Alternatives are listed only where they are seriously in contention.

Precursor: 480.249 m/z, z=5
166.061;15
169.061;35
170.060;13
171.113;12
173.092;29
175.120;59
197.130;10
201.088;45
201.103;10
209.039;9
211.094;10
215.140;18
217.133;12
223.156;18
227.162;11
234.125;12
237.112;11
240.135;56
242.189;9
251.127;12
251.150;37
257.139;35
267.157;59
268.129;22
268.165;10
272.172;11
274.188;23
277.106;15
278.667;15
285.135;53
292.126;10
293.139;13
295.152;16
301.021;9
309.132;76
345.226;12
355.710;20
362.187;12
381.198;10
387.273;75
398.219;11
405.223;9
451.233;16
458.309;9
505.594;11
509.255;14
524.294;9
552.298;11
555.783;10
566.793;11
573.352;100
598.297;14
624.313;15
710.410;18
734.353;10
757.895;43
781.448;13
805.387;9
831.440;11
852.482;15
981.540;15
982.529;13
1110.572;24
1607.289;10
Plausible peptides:
  EGVAELHFPGLHEEAAHWLVR (prob. 99%)
Mods: none; Elemental formula: C110H161N31O30; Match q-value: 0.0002; Source protein: Putative cyclase (NITMOv2_2228, A0A0K2GCQ4); Residues: 180-200
Interpreted peaks:
166.061;15 "?"
169.061;35 "b2-H2O"
170.060;13 "?"
171.113;12 "?"
173.092;29 "?"
175.120;59 "y1"
197.130;10 "?"
201.088;45 "?"
201.103;10 "?"
209.039;9 "?"
211.094;10 "?"
215.140;18 "?"
217.133;12 "?"
223.156;18 "?"
227.162;11 "?"
234.125;12 "?"
237.112;11 "?"
240.135;56 "?"
242.189;9 "?"
251.127;12 "?"
251.150;37 "?"
257.139;35 "?"
267.157;59 "?"
268.129;22 "b3-H2O"
268.165;10 "int PGL"
272.172;11 "?"
274.188;23 "y2"
277.106;15 "?"
278.667;15 "y4-NH3(2+)"
285.135;53 "?"
292.126;10 "?"
293.139;13 "?"
295.152;16 "?"
301.021;9 "?"
309.132;76 "?"
345.226;12 "?"
355.710;20 "y5(2+)"
362.187;12 "?"
381.198;10 "?"
387.273;75 "y3"
398.219;11 "int LHF"
405.223;9 "int PGLH"
451.233;16 "int AELH"
458.309;9 "?"
505.594;11 "y13(3+)"
509.255;14 "?"
524.294;9 "?"
552.298;11 "?"
555.783;10 "y9(2+)"
566.793;11 "b11-H2O(2+)"
573.352;100 "y4"
598.297;14 "?"
624.313;15 "y10(2+)"
710.410;18 "y5"
734.353;10 "?"
757.895;43 "y13(2+)"
781.448;13 "y6"
805.387;9 "?"
831.440;11 "y14(2+)"
852.482;15 "y7"
981.540;15 "y8"
982.529;13 "?"
1110.572;24 "y9"
1607.289;10 "?"

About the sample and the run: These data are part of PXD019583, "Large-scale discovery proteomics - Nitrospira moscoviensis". Taxon: Nitrospira moscoviensis. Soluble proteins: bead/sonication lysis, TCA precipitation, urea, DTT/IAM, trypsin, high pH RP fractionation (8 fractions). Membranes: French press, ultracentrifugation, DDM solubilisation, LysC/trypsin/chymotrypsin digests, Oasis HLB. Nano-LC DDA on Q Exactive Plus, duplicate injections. Recorded for this sample: strain: M-1; genome: NZ_CP011801.1; material: cells; medium: NOB mineral salts medium with nitrite; setting: membrane bioreactor, steady state; extract: membrane protein fraction (DDM solubilised). The digesting enzyme was trypsin.